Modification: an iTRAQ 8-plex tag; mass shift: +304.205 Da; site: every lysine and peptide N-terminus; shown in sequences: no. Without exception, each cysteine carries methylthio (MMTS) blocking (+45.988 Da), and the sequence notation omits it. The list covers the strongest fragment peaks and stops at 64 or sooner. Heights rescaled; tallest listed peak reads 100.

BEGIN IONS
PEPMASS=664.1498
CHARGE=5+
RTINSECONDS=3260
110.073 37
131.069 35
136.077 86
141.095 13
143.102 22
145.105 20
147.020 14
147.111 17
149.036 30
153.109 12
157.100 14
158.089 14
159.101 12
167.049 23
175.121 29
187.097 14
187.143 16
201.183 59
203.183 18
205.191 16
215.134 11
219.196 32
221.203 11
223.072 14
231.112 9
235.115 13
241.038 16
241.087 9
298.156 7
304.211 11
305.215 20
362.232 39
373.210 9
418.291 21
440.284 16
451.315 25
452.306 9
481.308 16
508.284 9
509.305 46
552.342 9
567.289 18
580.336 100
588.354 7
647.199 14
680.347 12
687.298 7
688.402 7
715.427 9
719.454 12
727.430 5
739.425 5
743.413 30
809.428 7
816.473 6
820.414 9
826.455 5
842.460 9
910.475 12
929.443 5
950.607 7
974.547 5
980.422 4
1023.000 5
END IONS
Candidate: GFAYVQFEDVRDAEDALHNLDRK (prob. 90%)
Elemental formula: C133[13C]14H226N40[15N]2O45; Intensity explained: 33%; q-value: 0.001; Stretches of unproven order: Y4-V5, Q6-D21
Explained peaks: y1 = 451.315, y2^2+ = 304.211, b1 = 362.232, b2 = 509.305, b3 = 580.336, b5 = 842.460, a2 = 481.308, a3 = 552.342, immonium H = 110.073, immonium Y = 136.077

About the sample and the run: Material from Homo sapiens was analysed. Sample conditions: strain: Calu-3; material: cells. Cleavage enzyme: trypsin. Instrument of acquisition: TripleTOF 5600.